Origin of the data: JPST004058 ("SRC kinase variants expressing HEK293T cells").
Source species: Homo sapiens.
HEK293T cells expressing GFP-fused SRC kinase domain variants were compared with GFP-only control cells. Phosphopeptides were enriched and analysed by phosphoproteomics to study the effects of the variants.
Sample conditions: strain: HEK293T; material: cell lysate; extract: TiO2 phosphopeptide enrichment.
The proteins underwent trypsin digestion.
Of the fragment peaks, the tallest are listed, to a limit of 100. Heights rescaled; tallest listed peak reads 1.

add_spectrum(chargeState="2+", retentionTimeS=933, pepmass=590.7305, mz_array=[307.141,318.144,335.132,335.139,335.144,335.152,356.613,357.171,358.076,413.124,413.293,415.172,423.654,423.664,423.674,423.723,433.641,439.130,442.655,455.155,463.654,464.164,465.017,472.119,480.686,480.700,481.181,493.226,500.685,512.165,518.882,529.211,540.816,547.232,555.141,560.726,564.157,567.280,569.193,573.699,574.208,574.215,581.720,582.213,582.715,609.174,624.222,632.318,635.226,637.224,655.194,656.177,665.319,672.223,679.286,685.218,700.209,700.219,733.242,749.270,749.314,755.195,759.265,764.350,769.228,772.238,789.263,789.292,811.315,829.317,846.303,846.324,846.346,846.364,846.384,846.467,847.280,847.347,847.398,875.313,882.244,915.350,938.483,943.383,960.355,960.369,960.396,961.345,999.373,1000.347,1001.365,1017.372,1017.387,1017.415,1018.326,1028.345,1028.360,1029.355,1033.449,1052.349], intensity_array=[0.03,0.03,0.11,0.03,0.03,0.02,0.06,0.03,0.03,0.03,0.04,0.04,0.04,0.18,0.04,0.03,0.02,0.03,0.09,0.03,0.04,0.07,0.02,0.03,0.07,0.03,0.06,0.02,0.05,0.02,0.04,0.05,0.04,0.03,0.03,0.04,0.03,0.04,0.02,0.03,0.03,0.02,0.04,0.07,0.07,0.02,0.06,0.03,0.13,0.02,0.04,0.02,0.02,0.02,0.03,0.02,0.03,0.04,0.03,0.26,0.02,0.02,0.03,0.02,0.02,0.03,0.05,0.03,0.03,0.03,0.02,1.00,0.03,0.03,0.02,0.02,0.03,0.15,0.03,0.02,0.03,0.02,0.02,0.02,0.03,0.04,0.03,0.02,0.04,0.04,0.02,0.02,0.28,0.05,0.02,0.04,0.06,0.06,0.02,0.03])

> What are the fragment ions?
635.226: y5 | 749.270: y6 +N | 846.324: y7 +P | 423.664: y7(2+) | 960.369: y8 +N | 480.686: y8(2+) | 1017.387: y9 +G | 335.132: b3 +YGN | 789.263: b6 +PNY(ph) | 500.685: y9-NH3(2+) | 529.211: b5-NH3 | 772.238: b6-NH3 | 307.141: a3 | 581.720: precursor-H2O(2+) | 582.213: precursor-NH3(2+) | 700.219: int. PNY(ph)GGM | 582.715: precursor-NH3(2+) 13C

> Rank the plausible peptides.
YGNPNY(ph)GGMK
Est. probability: 99%

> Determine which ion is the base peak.
What appears at m/z 846.324 is y7, namely the last 7 residues (PNYGGMK), charge 1+.

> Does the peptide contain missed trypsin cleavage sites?
Count: 0.